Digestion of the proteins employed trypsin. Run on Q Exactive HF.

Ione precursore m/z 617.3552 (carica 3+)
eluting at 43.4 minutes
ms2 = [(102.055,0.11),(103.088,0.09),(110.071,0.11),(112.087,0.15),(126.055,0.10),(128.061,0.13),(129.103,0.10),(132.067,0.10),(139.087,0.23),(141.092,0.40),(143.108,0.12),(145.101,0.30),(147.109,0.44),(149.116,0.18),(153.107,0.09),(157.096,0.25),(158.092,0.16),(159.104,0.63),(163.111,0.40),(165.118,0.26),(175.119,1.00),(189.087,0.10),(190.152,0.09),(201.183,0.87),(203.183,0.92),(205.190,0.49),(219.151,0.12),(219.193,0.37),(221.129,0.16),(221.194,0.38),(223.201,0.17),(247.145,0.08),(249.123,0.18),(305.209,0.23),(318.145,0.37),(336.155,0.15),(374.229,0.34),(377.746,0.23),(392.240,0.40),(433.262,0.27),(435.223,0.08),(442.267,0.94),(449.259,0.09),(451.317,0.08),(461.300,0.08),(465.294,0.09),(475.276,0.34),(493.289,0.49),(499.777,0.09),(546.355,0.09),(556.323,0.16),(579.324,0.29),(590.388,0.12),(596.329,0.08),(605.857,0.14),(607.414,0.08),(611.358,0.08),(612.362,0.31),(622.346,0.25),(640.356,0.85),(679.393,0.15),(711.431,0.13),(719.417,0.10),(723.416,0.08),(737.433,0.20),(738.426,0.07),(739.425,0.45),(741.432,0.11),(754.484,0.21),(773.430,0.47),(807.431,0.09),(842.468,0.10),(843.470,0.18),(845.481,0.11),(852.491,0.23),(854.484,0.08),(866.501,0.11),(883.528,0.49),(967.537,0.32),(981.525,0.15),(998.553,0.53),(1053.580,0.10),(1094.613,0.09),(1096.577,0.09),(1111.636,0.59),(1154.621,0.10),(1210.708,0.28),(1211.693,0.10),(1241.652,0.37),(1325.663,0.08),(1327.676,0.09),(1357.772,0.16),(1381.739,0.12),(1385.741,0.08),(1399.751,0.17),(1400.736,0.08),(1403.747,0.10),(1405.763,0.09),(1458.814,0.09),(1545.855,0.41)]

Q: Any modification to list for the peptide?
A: Yes, it bears an iTRAQ 8-plex tag on the N-terminus and an iTRAQ 8-plex tag on K9.

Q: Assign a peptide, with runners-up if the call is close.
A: (+304.21)-STFVLDEFK(+304.21)R, secure

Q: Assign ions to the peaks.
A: {"y1": 175.119, "y4^2+": 442.267, "b3": 640.356, "y6": 1111.636, "y5": 998.553, "y4": 883.528, "b2": 493.289, "b4": 739.425, "b1": 392.240, "b2-18": 475.276, "b6": 967.537, "a3": 612.362, "y7": 1210.708, "y4-18^2+": 433.262, "b3-18": 622.346, "cleaved tag": 305.209, "y3^2+": 377.746, "y3": 754.484, "TF internal": 249.123, "y8": 1357.772, "y1-17": 158.092, "TF-28 internal": 221.129, "y6^2+": 556.323, "y8^2+": 679.393, "imm R-17": 112.087, "y5-17": 981.525, "y7^2+": 605.857, "a4": 711.431, "y2-17": 590.388, "y4-17": 866.501, "imm E": 102.055, "b7": 1096.577, "y9": 1458.814, "y5^2+": 499.777, "y6-17": 1094.613, "a2": 465.294, "y2": 607.414, "FV internal": 247.145, "p-18^3+": 611.358}